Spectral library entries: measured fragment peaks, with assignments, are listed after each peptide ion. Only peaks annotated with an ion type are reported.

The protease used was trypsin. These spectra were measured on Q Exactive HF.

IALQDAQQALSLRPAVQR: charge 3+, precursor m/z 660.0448
101.071	8 "imm Q"
157.133	33 "a2"
175.118	18 "y1"
185.127	47 "b2"
228.133	6 "int. VQ"
242.150	11 "int. LQ"
298.211	7 "b3"
357.176	6 "int. LQD"
463.778	6 "y8++"
555.841	14 "y10++"
570.337	9 "y5"
619.867	21 "y11++"
683.897	21 "y12++"
719.415	57 "y13++"
768.415	7 "y14-NH3++"
776.927	100 "y14++"
832.446	31 "y15-NH3++"
840.957	64 "y15++"
897.499	39 "y16++"
933.016	25 "y17++"
ID confidence: almost certain